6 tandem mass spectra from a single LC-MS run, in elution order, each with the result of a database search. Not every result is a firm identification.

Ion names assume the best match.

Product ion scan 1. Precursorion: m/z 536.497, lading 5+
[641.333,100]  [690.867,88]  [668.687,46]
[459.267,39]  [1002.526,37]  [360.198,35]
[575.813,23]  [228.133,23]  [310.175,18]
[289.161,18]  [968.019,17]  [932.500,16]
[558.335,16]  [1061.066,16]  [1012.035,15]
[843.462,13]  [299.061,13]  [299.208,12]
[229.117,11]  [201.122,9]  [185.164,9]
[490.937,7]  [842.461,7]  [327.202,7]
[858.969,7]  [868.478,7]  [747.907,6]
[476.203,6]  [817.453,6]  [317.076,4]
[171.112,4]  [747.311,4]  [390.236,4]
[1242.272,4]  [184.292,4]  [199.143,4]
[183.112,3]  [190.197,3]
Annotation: 289.16: y3 +GGR, 360.20: y4 +A, 459.27: y5 +V, 558.34: y6 +V, 817.45: b15^2, 932.50: b17^2 +TE, 968.02: b18^2 +A, 1061.07: b20^2 +SV, 858.97: b16-H2O^2, 1002.53: b19-H2O^2, 228.13: VAG internal, 327.20: VVAG internal
Proposed peptides: {"ITKREPAVAGDRPELTEASVVVAGGR": "90%"}
Modified residues: none | Molecular formula: C114H196N36O38 | Calculated monoisotopic mass: 2677.4511 Da | Share of listed intensity explained: 36% | Bond coverage: 7 of 25

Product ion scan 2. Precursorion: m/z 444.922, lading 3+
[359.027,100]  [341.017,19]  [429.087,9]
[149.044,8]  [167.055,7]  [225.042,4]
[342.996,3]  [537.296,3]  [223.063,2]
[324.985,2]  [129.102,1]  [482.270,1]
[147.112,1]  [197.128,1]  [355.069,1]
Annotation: 147.11: y1 +K, 129.10: y1-H2O, 537.30: y9-NH3^2, 482.27: b4-H2O
Proposed peptides: {"EITRPVLDYVK": "60%", "something else": "40%"}

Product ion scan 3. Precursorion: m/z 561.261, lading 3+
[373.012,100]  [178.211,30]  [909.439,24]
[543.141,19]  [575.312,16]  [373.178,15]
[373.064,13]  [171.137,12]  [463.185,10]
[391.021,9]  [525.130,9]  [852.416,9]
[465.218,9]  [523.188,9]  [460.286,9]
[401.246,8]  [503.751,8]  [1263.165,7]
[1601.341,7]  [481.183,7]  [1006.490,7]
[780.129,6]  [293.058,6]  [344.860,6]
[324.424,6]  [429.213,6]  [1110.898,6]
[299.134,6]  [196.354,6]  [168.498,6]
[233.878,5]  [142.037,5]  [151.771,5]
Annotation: 460.29: y4, 575.31: y5 +D, 852.42: y8 +GGY, 909.44: y9 +G, 1006.49: y10 +P, 503.75: y10^2
Proposed peptides: {"MM(+15.99)VPNSPGGGYDLTAR": "50%", "M(+15.99)MVPNSPGGGYDLTAR": "40%"}

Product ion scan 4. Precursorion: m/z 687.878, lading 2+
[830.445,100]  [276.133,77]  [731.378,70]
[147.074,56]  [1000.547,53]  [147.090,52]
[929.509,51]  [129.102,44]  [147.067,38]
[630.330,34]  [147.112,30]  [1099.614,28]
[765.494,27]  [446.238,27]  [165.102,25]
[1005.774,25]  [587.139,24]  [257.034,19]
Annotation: 630.33: y8, 731.38: y9 +T, 830.45: y10 +V, 929.51: y11 +V, 1000.55: y12 +A, 1099.61: y13 +V, 276.13: b2 +FQ, 446.24: b4 +VA
Proposed peptides: {"FQVAVVTGGGGGIGR": "90%"}
Modified residues: none | Molecular formula: C60H99N19O18 | Calculated monoisotopic mass: 1373.7415 Da | Share of listed intensity explained: 56% | Bond coverage: 6 of 14

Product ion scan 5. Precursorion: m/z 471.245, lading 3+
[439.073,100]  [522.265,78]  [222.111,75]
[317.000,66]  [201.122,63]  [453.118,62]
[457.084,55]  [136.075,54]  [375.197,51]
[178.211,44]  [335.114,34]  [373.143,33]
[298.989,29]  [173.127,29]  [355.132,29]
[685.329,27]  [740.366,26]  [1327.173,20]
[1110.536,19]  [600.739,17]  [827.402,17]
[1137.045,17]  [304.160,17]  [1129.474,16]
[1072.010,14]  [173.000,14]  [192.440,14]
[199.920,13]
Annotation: 304.16: y2 +ER, 375.20: y3 +A, 522.27: y4 +F, 685.33: y5 +Y, 827.40: y7 +AA, 201.12: a2, 136.08: immonium Y
Proposed peptides: {"DIDKLAAYFAER": "90%"}
Modified residues: none | Molecular formula: C64H98N16O20 | Calculated monoisotopic mass: 1410.7143 Da | Share of listed intensity explained: 30% | Bond coverage: 5 of 11

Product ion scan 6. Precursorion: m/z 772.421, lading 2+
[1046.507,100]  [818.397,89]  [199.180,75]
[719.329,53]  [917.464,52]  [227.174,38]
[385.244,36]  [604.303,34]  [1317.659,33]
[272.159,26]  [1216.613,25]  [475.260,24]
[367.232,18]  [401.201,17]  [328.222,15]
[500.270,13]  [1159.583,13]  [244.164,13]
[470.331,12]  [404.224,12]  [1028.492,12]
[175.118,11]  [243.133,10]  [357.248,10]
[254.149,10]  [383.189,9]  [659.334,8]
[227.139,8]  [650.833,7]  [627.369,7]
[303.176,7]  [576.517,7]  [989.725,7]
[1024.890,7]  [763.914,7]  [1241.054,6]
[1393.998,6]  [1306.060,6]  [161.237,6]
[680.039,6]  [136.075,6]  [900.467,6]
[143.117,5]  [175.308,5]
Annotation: 175.12: y1 +R, 303.18: y2 +Q, 404.22: y3 +T, 475.26: y4 +A, 604.30: y5 +E, 719.33: y6 +D, 818.40: y7 +V, 917.46: y8 +V, 1046.51: y9 +E, 1159.58: y10 +I, 1216.61: y11 +G, 1317.66: y12 +T, 659.33: y12^2, 227.17: b2 +LI, 328.22: b3 +T, 385.24: b4 +G, 627.37: b6 +IE, 1028.49: y9-H2O, 367.23: b4-H2O, 199.18: a2, 357.25: a4, 243.13: IE internal, 254.15: ITG-H2O internal, 272.16: ITG internal, 401.20: TGIE internal
Proposed peptides: {"LITGIEVVDEATQR": "99%"}
Modified residues: none | Molecular formula: C66H114N18O24 | Calculated monoisotopic mass: 1542.8253 Da | Share of listed intensity explained: 84% | Bond coverage: 12 of 13

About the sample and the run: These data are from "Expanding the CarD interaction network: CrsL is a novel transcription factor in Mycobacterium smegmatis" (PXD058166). The analysed material came from Mycolicibacterium smegmatis. The sample: material: cells; genotype: wild type (untagged); time: stationary phase (24 h); medium: Middlebrook 7H9 with 0.2% glycerol and 0.05% Tween 80; extract: anti-FLAG immunoprecipitation eluate. Digestion: trypsin. Spectra from Orbitrap Fusion Lumos, fragmentation method HCD.